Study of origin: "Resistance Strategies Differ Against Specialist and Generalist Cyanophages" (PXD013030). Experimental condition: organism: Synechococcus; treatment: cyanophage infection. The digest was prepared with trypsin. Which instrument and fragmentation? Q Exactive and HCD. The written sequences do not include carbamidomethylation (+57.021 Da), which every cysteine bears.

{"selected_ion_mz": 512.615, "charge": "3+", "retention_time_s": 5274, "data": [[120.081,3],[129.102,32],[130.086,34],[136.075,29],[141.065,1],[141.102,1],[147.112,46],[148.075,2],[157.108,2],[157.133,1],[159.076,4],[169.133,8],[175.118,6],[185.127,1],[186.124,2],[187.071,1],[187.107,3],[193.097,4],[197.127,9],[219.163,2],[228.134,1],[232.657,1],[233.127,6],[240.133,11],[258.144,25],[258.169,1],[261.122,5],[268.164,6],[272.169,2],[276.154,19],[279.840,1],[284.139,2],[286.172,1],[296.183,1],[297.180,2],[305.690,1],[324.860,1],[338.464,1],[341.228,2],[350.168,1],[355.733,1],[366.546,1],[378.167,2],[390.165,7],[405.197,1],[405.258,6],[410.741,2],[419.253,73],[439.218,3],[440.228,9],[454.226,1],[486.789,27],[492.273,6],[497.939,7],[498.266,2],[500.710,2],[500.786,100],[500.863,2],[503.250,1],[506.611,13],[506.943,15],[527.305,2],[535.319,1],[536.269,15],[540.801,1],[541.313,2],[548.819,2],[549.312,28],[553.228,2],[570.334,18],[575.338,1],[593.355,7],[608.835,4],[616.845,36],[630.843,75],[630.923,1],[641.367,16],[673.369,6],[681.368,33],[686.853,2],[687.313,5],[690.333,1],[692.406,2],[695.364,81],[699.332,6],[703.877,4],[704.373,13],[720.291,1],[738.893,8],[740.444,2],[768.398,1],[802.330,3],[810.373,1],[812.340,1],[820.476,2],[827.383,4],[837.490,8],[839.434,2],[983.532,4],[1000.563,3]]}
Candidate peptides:
1) RRPVTVQYPYEK (99%)
Share of listed intensity explained: 73%; Cleavages seen: 8 of 11; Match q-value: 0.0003; Measured neutral mass: 1534.823 Da
Fragment annotation: y1 +K (147.112); y2 +E (276.154); y3 +Y (439.218); y4 +P (536.269); y5 +Y (699.332); y5 2+ (350.168); y6 +Q (827.383); b2 2+ +RR (157.108); b5 2+ +PVT (305.690); b7 2+ +VQ (419.253); b8 +Y (1000.563); b8 2+ (500.786); b9 2+ +P (549.312); b10 2+ +Y (630.843); b11 2+ +E (695.364); y1-H2O (129.102); y1-NH3 (130.086); y2-H2O (258.144); y6-H2O 2+ (405.197); y11-H2O 2+ (681.368); b2-NH3 (296.183); b5-NH3 (593.355); b5-NH3 2+ (297.180); b7-NH3 (820.476); b7-NH3 2+ (410.741); b8-NH3 (983.532); b8-NH3 2+ (492.273); b9-NH3 2+ (540.801); b11-NH3 2+ (686.853); p-H2O 3+ (506.611); p-NH3 3+ (506.943); internal PV-CO (169.133); internal PV (197.127); internal VQ (228.134); internal YP-CO (233.127); internal YP (261.122); internal PYE (390.165); internal YPYE (553.228); Y immonium (136.075)